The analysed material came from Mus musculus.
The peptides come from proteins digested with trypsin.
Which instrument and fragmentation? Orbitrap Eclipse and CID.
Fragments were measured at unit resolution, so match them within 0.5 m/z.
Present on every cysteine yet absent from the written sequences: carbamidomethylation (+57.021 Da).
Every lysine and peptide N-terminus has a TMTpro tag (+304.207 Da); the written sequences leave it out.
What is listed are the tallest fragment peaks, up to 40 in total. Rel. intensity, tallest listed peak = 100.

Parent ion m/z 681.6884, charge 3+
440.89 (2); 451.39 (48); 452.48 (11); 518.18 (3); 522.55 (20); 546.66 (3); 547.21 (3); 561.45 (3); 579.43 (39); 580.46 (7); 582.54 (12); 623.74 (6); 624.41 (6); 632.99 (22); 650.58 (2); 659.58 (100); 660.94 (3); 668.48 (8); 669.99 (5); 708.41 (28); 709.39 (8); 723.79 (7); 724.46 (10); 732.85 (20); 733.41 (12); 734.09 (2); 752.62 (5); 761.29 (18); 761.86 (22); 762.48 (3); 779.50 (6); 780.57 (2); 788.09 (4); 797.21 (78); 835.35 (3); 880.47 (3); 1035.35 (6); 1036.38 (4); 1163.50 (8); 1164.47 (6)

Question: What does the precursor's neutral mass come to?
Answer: Mass (neutral) 2042.043 Da, computed as (m/z − 1.00728) × 3.

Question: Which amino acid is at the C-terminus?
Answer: Lysine (K).

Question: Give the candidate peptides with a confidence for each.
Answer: SGEGAEAEGATAEGAK
Certainty: secure
Other candidates: none in contention

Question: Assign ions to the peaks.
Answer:
440.89 → y6^2
451.39 → y1
452.48 → y1+i
522.55 → y2
561.45 → y3-H2O
579.43 → y3
580.46 → y3+i
582.54 → b10^2
632.99 → b11^2
659.58 → b12-H2O^2
668.48 → b12^2
708.41 → y4
709.39 → y4+i
732.85 → b13^2
761.29 → b14^2
779.50 → y5
780.57 → y5+i
788.09 → b15-H2O^2
797.21 → b15^2
835.35 → b6
880.47 → y6
1163.50 → b10
1164.47 → b10+i